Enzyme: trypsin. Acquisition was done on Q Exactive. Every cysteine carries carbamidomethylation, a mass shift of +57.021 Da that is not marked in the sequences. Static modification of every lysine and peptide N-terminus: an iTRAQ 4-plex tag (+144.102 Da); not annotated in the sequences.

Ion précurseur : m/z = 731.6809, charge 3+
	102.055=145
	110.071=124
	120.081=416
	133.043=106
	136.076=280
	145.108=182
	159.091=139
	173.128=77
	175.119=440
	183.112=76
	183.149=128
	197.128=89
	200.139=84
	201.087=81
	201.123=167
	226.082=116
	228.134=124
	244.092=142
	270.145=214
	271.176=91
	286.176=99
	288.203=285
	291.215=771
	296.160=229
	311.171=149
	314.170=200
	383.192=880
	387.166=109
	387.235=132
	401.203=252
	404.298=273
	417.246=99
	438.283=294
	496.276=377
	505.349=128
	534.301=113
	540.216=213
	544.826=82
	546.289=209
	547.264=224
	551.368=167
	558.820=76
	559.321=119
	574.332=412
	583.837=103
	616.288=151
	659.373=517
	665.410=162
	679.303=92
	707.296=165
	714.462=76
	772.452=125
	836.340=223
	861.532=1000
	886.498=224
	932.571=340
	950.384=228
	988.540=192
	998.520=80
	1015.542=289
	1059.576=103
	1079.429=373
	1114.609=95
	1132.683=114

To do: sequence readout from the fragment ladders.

The precursor, m/z 731.6809 with charge state 3+, has neutral mass 2192.021 Da.

y ladder, starting at 19.018 for water plus a proton, read from the C-terminus:
y1 175.119: +156.101 = R
y2 288.203: +113.084 = L/I
y3 417.246: +129.043 = E
y4 546.289: +129.043 = E
y5 659.373: +113.084 = L/I
y6 772.452: +113.079 = L/I
y7 886.498: +114.046 = N
y8 1015.542: +129.044 = E
y9 1114.609: +99.067 = V
Step from the last y ion to MH+: 1078.42 = an unread stretch

Starting from a proton (1.007), the b series reads from the N-terminus:
b2 387.235: +386.228 = possibly E + L/I, after taking off the terminal +144.10 (order not shown)
b3 547.264: +160.029 = C(+57.02)
b4 707.296: +160.032 = C(+57.02)
b5 836.340: +129.044 = E
b6 950.384: +114.044 = N
b7 1079.429: +129.045 = E

Result: <gap 386.228>CCENEVENLLEELR, incomplete where a mass is shown. Leu and Ile weigh the same, so both are written L.

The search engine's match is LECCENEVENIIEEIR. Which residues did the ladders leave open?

386.228 = [iTRAQ4plex]-LE (calculated 386.229)
Whole peptide: calculated 2192.021 Da, measured 2192.021.

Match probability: 99%
Interpreted peaks: y5 = 659.373 | y1 = 175.119 | b7 = 1079.429 | y8 = 1015.542 | y2 = 288.203 | b6 = 950.384 | b3 = 547.264 | y7 = 886.498 | b5 = 836.340 | y4 = 546.289 | whole tag = 145.108 | b4 = 707.296 | immonium E = 102.055 | b2 = 387.235 | y6 = 772.452 | immonium C(cam) = 133.043 | y3 = 417.246 | y9 = 1114.609 | a4 = 679.303 | y2-NH3 = 271.176 | y8-NH3 = 998.520